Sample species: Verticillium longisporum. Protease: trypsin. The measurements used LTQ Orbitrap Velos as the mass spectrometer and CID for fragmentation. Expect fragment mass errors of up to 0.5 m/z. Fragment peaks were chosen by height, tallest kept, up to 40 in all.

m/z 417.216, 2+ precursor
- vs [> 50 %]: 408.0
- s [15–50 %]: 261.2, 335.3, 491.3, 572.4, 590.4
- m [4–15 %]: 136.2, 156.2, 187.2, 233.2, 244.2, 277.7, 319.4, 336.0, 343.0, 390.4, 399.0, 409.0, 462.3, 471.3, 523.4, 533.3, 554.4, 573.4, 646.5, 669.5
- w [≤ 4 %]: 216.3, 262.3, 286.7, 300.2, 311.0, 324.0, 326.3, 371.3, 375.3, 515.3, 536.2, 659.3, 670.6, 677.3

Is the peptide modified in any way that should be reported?
No.

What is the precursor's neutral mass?
It comes to 832.417 Da, via (m/z − 1.00728) × 2.

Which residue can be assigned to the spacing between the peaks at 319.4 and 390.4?
The gap equals 71.0 and corresponds to alanine (A), which has a residue mass of 71.0.

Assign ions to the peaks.
y3 +SGR (319.4), y4 +A (390.4), y5 +T (491.3), y6 +V (590.4), b2 +GW (244.2), b5 +VTA (515.3), b7 +SG (659.3), y6-H2O (572.4), a2 (216.3), p-H2O^2 (408.0)

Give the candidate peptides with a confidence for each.
GWVTASGR (very strong)

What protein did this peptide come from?
Pectinesterase (BN1708_011662, A0A0G4L2C7), residues 571 to 578 (not unique: other genes encoding it, 5).

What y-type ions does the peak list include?
y3, y4, y5 and y6.

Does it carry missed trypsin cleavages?
No, none.

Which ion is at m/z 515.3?
The signal at m/z 515.3 is annotated b5: the first 5 residues (GWVTA), charge 1+.